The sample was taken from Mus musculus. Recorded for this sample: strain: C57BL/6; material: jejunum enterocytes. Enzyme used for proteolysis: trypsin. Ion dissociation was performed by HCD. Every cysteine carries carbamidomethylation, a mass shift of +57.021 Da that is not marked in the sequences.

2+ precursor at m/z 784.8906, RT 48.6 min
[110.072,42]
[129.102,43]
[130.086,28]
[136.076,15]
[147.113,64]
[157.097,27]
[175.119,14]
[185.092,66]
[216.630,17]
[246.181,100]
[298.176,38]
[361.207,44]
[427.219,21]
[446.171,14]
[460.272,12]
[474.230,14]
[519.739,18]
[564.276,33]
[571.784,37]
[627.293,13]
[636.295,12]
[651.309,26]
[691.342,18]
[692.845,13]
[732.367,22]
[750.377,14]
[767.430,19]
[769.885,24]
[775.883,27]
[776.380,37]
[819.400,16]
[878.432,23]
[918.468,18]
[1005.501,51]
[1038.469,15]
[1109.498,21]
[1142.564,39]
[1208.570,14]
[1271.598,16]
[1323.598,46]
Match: (+26)-SALEHSVQCAVDVK
Match confidence: 0.75
Annotated peaks: y2 = 246.181, b2 = 185.092, y1 = 147.113, y9 = 1005.501, b12 = 1323.598, y3 = 361.207, y1-18 = 129.102, Imm-H = 110.072, y10 = 1142.564, b3 = 298.176, p-17^2 = 776.380, y10^2 = 571.784, b5 = 564.276, y1-17 = 130.086, p-18^2 = 775.883, a2 = 157.097, b6 = 651.309, b8 = 878.432, b7-18 = 732.367, b4 = 427.219, b10 = 1109.498, y8 = 918.468, y6 = 691.342, b9^2 = 519.739, y7 = 819.400, y11 = 1271.598, b9 = 1038.469, int(CAVD) = 446.171, b7 = 750.377, b11 = 1208.570, y12^2 = 692.845, y11-18^2 = 627.293, y4 = 460.272